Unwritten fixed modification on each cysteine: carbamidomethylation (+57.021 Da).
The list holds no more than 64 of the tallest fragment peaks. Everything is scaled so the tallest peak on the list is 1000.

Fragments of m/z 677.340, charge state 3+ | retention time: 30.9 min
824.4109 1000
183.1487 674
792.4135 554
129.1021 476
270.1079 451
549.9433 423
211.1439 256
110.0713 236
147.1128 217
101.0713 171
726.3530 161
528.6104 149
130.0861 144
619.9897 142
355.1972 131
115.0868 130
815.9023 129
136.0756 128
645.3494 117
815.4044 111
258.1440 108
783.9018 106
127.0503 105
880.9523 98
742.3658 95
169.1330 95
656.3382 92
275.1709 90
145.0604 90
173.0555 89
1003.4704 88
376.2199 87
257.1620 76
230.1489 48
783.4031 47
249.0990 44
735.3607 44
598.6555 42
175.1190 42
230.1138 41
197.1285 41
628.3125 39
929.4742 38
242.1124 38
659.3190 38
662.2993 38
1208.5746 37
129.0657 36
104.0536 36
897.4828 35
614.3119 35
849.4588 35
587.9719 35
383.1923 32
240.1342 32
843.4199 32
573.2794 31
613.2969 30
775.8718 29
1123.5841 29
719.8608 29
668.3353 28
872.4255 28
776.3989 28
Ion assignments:
y(1)+ +K: 147.1128
y(2)+ +Q: 275.1709
y(3)+ +T: 376.2199
y(6)+ +PTA: 645.3494
y(7)+ +M: 776.3989
y(10)+ +RM(+15.99)E: 1208.5746
y(11)++ +D: 662.2993
y(12)++ +K: 726.3530
y(14)++ +PV: 824.4109
y(15)++ +L: 880.9523
y(16)++ +P: 929.4742
y(16)+++: 619.9897
b(2)+ +GD: 173.0555
b(3)+ +P: 270.1079
b(4)+ +L: 383.1923
y(1)-H2O+: 129.1021
y(1)-NH3+: 130.0861
y(2)-H2O+: 257.1620
y(2)-NH3+: 258.1440
y(14)-CH4SO++: 792.4135
y(14)-H2O++: 815.4044
y(14)-NH3++: 815.9023
y(16)-CH4SO++: 897.4828
a(2)+: 145.0604
a(3)+: 242.1124
a(4)+: 355.1972
imm Q: 101.0713
imm M: 104.0536
What it could be:
  GDPLPVKDRM(+15.99)EMPTATQK (70%)
  GDPLPVKDRMEM(+15.99)PTATQK (25%)
The fragments leave the site open.
Source protein: Ropporin-1-like protein (ROPN1L, Q96C74) | Position in protein: 52-69 | Precursor neutral mass: 2028.998 Da

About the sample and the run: Sample from Homo sapiens. Sample details: material: ejaculated spermatozoa. Enzyme: trypsin. Fragmented by HCD.